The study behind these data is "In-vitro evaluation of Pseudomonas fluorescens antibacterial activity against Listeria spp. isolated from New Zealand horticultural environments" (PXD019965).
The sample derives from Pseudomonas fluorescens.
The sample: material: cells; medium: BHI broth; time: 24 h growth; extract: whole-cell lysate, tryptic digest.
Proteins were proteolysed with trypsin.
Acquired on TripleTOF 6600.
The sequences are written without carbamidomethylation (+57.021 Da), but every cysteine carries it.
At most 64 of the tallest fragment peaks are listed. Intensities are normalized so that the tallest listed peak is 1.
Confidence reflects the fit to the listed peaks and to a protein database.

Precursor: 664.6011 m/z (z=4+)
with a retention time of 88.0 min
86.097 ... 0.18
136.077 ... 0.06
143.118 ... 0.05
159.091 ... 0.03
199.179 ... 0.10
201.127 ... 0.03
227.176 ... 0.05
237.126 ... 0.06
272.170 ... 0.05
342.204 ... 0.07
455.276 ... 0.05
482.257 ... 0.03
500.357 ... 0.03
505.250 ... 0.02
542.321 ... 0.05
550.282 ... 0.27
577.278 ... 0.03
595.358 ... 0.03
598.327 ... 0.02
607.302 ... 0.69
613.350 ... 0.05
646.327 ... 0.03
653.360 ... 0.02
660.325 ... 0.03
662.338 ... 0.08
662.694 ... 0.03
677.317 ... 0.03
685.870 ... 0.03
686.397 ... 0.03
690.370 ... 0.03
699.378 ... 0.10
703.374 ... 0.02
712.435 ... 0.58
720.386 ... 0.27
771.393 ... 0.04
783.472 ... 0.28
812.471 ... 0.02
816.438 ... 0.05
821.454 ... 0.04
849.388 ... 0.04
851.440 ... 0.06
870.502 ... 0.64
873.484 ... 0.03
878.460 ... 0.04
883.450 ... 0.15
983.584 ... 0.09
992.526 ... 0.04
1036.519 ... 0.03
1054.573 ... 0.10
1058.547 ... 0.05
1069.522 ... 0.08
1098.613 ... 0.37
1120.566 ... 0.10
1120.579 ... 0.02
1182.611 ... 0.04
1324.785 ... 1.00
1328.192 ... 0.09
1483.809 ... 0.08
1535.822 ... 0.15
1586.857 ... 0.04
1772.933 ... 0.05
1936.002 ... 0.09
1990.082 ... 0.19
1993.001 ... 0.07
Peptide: AVLEHGLTGGGQPQKLWYIGPMFR - strong, 90%
Mods: none; Chemical formula: C123H187N33O31S; Backbone bonds with an ion: 10 of 23; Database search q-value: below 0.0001; Taxon: Pseudomonas fluorescens
What each peak is: 86.097 (immonium L/I) | 136.077 (immonium Y) | 143.118 (a2) | 159.091 (immonium W) | 342.204 (internal-VLE) | 550.282 (y4) | 607.302 (y5) | 720.386 (y6) | 816.438 (internal-PQKLWY) | 821.454 (b8) | 878.460 (b9) | 883.450 (y7) | 992.526 (b11) | 1069.522 (y8) | 1120.579 (b12) | 1182.611 (y9) | 1328.192 (parent^2) | 1535.822 (y12) | 1586.857 (b16) | 1772.933 (b17) | 1936.002 (b18)